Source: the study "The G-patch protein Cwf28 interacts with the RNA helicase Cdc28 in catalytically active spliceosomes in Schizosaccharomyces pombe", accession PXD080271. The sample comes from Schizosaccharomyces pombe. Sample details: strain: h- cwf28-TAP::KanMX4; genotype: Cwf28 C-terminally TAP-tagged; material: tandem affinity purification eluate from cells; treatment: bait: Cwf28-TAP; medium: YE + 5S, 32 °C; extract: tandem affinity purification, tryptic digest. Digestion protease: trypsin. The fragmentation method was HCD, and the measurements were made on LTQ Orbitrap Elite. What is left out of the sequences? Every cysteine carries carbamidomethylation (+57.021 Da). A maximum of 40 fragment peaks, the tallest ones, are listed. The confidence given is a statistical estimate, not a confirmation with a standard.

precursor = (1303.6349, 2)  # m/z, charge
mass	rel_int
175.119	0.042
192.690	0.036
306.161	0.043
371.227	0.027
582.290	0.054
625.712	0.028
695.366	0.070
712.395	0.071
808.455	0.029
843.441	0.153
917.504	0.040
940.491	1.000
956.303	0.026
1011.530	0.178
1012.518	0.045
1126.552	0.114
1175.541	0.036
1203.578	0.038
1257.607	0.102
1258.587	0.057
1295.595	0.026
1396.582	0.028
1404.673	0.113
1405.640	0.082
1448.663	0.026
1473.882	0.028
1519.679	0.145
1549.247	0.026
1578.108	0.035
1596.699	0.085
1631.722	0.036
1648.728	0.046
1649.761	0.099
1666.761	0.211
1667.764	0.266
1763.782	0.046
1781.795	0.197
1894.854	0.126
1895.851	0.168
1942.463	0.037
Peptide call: SLGINNLLDFDFMDAPPPETLMR (99%)
Mods: none
Formula: C116H180N28O36S2
Calculated monoisotopic mass: 2605.2556 Da
Intensity explained: 83%
Bonds covered: 13 of 22
Protein match: Pre-mRNA-splicing factor ATP-dependent RNA helicase-like protein cdc28 (cdc28, Q10752)
Position in protein: 788-810
Species: Schizosaccharomyces pombe
Observed mass: 2605.255 Da
Residues the ladder does not order: S1-L2, G3-I4, N5-L7, D9-F10, P17-L21
Peak annotations:
- y1, 175.119
- y2, 306.161
- y7, 843.441
- y8, 940.491
- y9, 1011.530
- y10, 1126.552
- y11, 1257.607
- y12, 1404.673
- y13, 1519.679
- y15, 1781.795
- y16, 1894.854
- y21(2+), 1203.578
- b4, 371.227
- b7, 712.395
- b15, 1666.761
- y14-18, 1648.728
- y15-18, 1763.782
- b6-17, 582.290
- b7-17, 695.366
- b8-17, 808.455
- b15-17, 1649.761
- b15 iso1, 1667.764
- y16 iso1, 1895.851